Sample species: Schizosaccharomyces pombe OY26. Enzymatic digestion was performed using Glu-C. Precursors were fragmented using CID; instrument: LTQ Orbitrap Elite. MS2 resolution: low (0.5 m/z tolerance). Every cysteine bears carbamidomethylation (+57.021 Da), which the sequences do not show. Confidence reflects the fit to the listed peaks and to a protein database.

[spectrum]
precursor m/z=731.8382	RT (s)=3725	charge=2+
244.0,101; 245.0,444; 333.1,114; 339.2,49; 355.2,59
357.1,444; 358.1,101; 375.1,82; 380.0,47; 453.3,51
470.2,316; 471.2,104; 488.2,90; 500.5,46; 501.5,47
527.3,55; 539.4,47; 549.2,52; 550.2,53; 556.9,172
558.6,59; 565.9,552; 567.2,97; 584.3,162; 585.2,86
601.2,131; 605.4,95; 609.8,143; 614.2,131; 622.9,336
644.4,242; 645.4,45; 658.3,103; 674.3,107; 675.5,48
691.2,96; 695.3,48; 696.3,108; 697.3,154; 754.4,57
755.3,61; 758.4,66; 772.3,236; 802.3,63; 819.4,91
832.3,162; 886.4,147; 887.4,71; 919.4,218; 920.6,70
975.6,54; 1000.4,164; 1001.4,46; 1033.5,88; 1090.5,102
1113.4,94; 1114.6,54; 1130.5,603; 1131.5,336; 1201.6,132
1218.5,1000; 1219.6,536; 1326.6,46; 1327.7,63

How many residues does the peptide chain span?
12 amino acid residues.

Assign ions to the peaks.
245.0 (y2), 488.2 (y4), 644.4 (y5), 772.3 (y6), 919.4 (y7), 1033.5 (y8), 1130.5 (y9), 565.9 (y9²⁺), 622.9 (y10²⁺), 333.1 (b3), 691.2 (b6), 819.4 (b7), 975.6 (b8), 1090.5 (b9), 1218.5 (b10), 609.8 (b10²⁺), 355.2 (y3-H2O), 754.4 (y6-H2O), 755.3 (y6-NH3), 1113.4 (y9-NH3), 556.9 (y9-H2O²⁺), 527.3 (b5-NH3), 674.3 (b6-NH3), 802.3 (b7-NH3), 1201.6 (b10-NH3), 658.3 (y11²⁺ or b11²⁺), 645.4 (y5+i), 675.5 (b6-NH3+i), 920.6 (y7+i), 1114.6 (y9-NH3+i), 1131.5 (y9+i), 1219.6 (b10+i)

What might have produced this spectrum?
FANPNFQRDQPE
Match probability: 0.99

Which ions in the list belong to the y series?
y2, y4, y5, y6, y7, y8, y9 and y10.

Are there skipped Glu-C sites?
Count: 0.